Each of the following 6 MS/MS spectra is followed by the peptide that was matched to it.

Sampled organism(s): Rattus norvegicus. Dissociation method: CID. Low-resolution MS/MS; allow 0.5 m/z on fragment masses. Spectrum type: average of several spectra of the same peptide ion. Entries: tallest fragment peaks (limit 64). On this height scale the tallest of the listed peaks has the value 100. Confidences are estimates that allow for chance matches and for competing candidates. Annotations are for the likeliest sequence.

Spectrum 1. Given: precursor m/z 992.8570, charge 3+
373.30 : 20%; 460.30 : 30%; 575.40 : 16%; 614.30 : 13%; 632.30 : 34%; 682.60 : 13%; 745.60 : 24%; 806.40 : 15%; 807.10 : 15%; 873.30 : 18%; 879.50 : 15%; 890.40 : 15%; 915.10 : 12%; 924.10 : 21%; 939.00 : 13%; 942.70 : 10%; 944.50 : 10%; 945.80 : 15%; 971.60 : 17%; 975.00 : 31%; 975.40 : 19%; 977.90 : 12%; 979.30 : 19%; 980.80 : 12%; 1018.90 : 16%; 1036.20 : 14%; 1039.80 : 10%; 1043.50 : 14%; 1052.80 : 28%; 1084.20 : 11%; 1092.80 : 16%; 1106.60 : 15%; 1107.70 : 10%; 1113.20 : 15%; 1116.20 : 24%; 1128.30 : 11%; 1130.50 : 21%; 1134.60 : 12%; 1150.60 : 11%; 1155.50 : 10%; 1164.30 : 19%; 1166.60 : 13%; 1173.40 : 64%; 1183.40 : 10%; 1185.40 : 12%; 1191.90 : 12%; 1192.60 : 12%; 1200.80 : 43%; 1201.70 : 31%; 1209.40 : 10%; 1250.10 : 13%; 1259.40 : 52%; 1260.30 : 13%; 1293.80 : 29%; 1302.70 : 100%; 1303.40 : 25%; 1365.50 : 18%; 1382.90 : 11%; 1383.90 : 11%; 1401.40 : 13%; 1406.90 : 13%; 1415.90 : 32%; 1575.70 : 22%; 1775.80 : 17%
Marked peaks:
- 373.30: y3
- 460.30: y4
- 575.40: y5
- 614.30: y6-H2O
- 632.30: y6
- 745.60: y7
- 873.30: y8
- 879.50: b16-H2O²⁺
- 915.10: b17-H2O²⁺
- 924.10: b17²⁺
- 979.30: b18-H2O²⁺
- 1052.80: b19²⁺
- 1130.50: y10
- 1164.30: b21-H2O²⁺
- 1173.40: b21²⁺
- 1200.80: y22²⁺
- 1259.40: b23²⁺
- 1293.80: y23²⁺ or b24-H2O²⁺
- 1302.70: b24²⁺
- 1406.90: b26-H2O²⁺
- 1415.90: b26²⁺
- 1575.70: b14
Peptide call: DSSTWLTAFVLKILSLAQEQIGDSPEK (probable, 90%)

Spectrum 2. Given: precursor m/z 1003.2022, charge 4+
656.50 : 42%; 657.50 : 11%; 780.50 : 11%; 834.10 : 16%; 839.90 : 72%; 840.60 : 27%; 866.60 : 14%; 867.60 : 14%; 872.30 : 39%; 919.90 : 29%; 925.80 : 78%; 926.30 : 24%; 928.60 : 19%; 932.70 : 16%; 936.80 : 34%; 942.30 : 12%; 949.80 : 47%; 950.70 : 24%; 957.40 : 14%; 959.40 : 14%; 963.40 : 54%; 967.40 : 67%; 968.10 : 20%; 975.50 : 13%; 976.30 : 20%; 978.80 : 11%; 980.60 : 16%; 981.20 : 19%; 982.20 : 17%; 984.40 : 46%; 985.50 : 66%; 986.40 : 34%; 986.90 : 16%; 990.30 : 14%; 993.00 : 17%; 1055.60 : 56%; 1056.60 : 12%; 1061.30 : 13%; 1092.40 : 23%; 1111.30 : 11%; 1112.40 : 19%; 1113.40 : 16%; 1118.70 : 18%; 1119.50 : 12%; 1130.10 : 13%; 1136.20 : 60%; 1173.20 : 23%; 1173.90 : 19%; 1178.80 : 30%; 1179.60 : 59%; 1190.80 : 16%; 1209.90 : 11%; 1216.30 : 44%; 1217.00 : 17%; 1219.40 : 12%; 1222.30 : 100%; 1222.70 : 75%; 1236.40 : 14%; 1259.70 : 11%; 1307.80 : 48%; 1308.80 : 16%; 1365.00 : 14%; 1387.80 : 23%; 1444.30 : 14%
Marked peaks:
- 656.50: y6
- 657.50: y6 13C
- 839.90: y23³⁺
- 872.30: y24³⁺
- 925.80: y25³⁺
- 928.60: y9
- 963.40: y26³⁺
- 976.30: y17²⁺
- 981.20: b16²⁺
- 1055.60: y28³⁺
- 1061.30: y19²⁺
- 1136.20: y30³⁺
- 1190.80: y22²⁺
- 1222.30: y32³⁺
- 1236.40: b9
- 1307.80: y24²⁺
- 1387.80: y25²⁺
- 1444.30: y26²⁺
Peptide call: C[+57.0215]WEENQYLLC[+57.0215]PHSATAVSYHYQQTDSGQPSSIPR (probable, 90%)

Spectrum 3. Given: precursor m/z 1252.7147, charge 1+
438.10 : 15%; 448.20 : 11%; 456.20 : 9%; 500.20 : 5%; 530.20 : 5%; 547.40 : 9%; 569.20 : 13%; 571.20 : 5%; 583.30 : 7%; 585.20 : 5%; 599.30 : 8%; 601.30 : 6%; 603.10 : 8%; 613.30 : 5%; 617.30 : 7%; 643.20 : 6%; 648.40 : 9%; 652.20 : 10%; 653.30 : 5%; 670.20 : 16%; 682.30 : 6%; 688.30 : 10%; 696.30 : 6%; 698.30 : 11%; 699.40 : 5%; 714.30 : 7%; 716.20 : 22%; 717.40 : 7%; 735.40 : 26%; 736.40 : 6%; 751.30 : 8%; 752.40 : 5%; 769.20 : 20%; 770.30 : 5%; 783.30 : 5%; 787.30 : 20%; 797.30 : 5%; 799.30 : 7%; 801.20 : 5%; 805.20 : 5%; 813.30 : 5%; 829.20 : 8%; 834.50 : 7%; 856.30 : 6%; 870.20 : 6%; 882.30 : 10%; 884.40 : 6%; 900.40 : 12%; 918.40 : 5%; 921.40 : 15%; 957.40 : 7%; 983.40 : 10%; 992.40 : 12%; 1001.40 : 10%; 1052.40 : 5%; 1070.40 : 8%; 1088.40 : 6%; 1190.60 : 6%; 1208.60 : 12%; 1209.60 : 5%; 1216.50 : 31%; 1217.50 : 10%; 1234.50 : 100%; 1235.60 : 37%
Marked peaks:
- 448.20: y4
- 547.40: y5
- 648.40: y6
- 688.30: b7-H2O
- 735.40: y7
- 736.40: y7 13C
- 787.30: b8-H2O
- 900.40: b9-H2O
- 921.40: y9
- 992.40: y10
- 1001.40: b10-H2O
- 1234.50: parent-H2O
Peptide call: FLASVSTVLTSK (secure, 99%)

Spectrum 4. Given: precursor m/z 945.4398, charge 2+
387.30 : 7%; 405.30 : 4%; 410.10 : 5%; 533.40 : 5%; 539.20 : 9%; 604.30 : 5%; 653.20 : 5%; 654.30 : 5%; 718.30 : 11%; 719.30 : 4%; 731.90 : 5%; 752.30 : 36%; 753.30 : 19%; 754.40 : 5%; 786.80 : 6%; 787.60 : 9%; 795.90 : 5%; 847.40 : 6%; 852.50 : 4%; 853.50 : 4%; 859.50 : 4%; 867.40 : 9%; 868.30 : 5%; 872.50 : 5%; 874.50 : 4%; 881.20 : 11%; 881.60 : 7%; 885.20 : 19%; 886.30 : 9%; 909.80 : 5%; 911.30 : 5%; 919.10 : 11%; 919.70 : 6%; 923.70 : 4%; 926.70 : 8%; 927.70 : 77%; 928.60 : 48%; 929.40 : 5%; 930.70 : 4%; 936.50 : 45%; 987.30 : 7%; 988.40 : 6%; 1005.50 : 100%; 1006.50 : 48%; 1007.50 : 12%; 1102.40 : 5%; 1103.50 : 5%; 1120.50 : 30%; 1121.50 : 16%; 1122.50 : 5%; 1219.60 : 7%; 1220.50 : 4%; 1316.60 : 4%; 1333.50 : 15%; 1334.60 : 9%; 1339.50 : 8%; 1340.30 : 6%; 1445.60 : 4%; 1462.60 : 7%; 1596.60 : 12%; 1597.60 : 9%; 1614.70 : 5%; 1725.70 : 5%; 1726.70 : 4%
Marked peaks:
- 387.30: y3-H2O
- 405.30: y3
- 410.10: b4-H2O
- 533.40: y4
- 539.20: b5-H2O
- 604.30: y5
- 653.20: b6-H2O
- 718.30: y6
- 719.30: y6 13C
- 731.90: y13²⁺
- 752.30: b7-H2O
- 795.90: y14²⁺
- 847.40: y7
- 852.50: y15²⁺
- 867.40: b8-H2O
- 881.20: y16²⁺
- 885.20: b8
- 886.30: b8 13C
- 936.50: parent-H2O²⁺
- 987.30: y9-H2O
- 1005.50: y9
- 1006.50: y9 13C
- 1102.40: y10-H2O
- 1103.50: y10-NH3
- 1120.50: y10
- 1121.50: y10 13C
- 1219.60: y11
- 1220.50: y11 13C
- 1316.60: y12-NH3
- 1333.50: y12
- 1334.60: y12 13C
- 1339.50: b13-H2O
- 1340.30: b13-H2O 13C
- 1445.60: y13-NH3
- 1462.60: y13
- 1596.60: b15-H2O
- 1597.60: b15-H2O 13C
- 1614.70: b15
- 1725.70: b16-H2O
Peptide call: EGLQENVDGTENAKEEK (secure, 99%)

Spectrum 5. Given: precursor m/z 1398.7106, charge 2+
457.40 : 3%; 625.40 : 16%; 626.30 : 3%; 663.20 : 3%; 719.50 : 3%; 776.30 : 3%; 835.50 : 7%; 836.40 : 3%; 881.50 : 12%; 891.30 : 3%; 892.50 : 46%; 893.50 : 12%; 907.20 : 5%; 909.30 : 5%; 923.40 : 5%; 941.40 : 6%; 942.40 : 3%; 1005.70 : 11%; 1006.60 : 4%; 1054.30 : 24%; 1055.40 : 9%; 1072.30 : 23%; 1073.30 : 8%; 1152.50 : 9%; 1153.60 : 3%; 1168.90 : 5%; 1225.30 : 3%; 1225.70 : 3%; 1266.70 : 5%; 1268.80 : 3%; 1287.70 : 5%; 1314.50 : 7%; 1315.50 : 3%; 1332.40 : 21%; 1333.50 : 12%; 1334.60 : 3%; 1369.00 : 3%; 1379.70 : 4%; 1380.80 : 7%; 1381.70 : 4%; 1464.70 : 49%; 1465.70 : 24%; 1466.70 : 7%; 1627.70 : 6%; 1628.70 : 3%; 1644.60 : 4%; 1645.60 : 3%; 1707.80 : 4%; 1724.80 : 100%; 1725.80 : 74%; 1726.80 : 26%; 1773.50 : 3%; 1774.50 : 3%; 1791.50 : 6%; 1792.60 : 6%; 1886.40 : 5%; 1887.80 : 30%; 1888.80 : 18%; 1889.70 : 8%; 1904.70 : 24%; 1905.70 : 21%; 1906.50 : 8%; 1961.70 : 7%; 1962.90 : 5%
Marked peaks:
- 457.40: y4
- 625.40: y6
- 626.30: y6 13C
- 663.20: b6
- 776.30: b7-H2O
- 835.50: y8
- 836.40: y8 13C
- 881.50: a8
- 891.30: b8-H2O
- 892.50: y9
- 893.50: y9 13C
- 909.30: b8
- 1005.70: y10
- 1006.60: y10 13C
- 1054.30: b9-H2O
- 1055.40: b9-H2O 13C
- 1072.30: b9
- 1073.30: b9 13C
- 1152.50: y11
- 1153.60: y11 13C
- 1266.70: y12
- 1314.50: b11-H2O
- 1315.50: b11-H2O 13C
- 1332.40: b11
- 1333.50: b11 13C
- 1464.70: y14
- 1465.70: y14 13C
- 1644.60: b14
- 1645.60: b14 13C
- 1707.80: y16-NH3
- 1724.80: y16
- 1725.80: y16 13C
- 1791.50: b15
- 1792.60: b15 13C
- 1887.80: y17
- 1888.80: y17 13C
- 1904.70: b16
- 1905.70: b16 13C
- 1961.70: b17
Peptide call: FTVLAMMDYPYPTNFLGPLPANPVK (secure, 99%)

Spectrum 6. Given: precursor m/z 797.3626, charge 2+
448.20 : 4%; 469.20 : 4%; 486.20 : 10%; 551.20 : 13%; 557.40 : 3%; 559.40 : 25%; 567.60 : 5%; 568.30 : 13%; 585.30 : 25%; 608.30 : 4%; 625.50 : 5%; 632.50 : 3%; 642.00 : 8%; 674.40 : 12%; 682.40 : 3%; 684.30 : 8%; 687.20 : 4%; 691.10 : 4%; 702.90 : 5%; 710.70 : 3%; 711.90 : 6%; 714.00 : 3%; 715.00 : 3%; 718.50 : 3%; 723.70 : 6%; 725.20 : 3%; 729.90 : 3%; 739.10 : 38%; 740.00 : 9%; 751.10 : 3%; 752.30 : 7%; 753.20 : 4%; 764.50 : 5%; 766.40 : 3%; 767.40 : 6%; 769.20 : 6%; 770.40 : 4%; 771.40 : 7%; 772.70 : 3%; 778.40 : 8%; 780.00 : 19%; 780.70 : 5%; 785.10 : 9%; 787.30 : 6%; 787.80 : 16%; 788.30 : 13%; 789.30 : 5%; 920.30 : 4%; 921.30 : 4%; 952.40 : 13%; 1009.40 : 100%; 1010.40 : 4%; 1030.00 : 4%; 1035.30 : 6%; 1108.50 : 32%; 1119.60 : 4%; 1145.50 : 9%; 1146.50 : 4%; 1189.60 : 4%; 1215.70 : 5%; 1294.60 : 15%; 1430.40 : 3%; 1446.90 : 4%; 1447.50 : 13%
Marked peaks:
- 469.20: b4-NH3
- 486.20: b4
- 559.40: y5
- 568.30: b5-NH3
- 585.30: b5
- 674.40: y6
- 711.90: y12²⁺
- 771.40: y7-H2O
- 787.30: b7-H2O
- 920.30: b8
- 952.40: y8
- 1009.40: y9
- 1010.40: y9 13C
- 1035.30: b9
- 1108.50: y10
- 1294.60: y11
- 1447.50: b13
Peptide call: GNQWVGYDDPESVK (secure, 99%)